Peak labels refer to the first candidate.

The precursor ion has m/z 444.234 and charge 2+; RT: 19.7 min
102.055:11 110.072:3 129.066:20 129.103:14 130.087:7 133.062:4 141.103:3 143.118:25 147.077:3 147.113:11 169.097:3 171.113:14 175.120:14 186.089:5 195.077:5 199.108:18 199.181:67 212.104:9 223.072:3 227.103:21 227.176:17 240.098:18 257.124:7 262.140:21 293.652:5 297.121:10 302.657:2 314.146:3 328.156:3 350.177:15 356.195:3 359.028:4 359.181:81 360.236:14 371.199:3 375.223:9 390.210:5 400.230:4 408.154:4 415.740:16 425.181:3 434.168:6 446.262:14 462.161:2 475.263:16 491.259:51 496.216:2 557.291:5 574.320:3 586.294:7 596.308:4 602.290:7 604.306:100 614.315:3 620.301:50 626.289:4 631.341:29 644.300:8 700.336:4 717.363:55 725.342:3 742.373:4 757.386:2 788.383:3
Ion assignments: 102.055 [imm. E] | 143.118 [a2] | 171.113 [b2] | 175.120 [y1] | 350.177 [y6-H2O 2+] | 359.181 [y6 2+] | 390.210 [y3] | 491.259 [y4] | 602.290 [y5-H2O] | 620.301 [y5]
Best candidate: VAPETTNR, high, 99%
PTMs: none
Chemical formula: C36H62N12O14
Backbone bonds with an ion: 5 of 7
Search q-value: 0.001
Taxon: Bombyx mori
Neutral mass: 886.453 Da

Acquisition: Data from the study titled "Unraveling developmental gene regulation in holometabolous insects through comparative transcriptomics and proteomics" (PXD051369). This one is from Bombyx mori. Recorded for this sample: material: whole animal; time: pupa, day 3 post-pupation; stage: pupa. The protease used was trypsin. Recorded with HCD fragmentation (instrument: Orbitrap Exploris 480).